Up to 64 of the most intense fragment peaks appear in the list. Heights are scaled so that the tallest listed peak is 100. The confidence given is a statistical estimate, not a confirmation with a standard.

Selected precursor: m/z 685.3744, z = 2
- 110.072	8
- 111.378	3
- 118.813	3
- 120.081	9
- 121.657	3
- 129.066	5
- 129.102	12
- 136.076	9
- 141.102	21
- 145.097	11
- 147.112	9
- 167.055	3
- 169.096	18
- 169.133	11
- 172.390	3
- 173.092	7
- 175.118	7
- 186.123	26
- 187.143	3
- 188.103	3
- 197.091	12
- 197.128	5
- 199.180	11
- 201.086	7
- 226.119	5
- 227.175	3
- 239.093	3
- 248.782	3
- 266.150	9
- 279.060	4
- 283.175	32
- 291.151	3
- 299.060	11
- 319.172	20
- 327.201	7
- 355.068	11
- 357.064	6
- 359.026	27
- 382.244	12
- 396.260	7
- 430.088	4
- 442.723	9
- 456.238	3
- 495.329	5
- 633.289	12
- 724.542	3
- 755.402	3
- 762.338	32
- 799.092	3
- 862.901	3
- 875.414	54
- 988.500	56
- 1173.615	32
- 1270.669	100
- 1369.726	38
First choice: VPK[+57.0215]IIENAEGSR - probable
PTMs: carbamidomethylation on K3
Elemental formula: C58H100N18O20
Intensity explained: 57%
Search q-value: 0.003
From protein: Hsp70 family ATPase (DASC09_040250, A0AAV5QP65)
Observed mass: 1368.734 Da
Stretches of unproven order: N7-E9, G10-S11
Fragment annotation: 175.118 is y1 +R | 319.172 is y3 +GS | 633.289 is y6 +NAE | 762.338 is y7 +E | 875.414 is y8 +I | 988.500 is y9 +I | 1173.615 is y10 +K[+57.0215] | 1270.669 is y11 +P | 197.128 is b2 +VP | 382.244 is b3 +K[+57.0215] | 495.329 is b4 +I | 169.133 is a2 | 173.092 is internal AE-CO | 199.180 is internal II-CO | 201.086 is internal AE | 227.175 is internal II | 283.175 is internal PK[+57.0215] | 396.260 is internal PK[+57.0215]I

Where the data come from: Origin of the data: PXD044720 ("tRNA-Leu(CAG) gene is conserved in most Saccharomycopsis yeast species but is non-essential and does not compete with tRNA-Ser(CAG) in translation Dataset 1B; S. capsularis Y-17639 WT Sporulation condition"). Organism: Saccharomycopsis capsularis. Sample details: strain: Y-17639; genotype: wild type; material: cells; medium: YM agar; time: 24 days; condition: sporulation. Enzyme: trypsin. Run on Q Exactive. Fragment m/z values are singly charged equivalents where a charge could be assigned, and as recorded otherwise.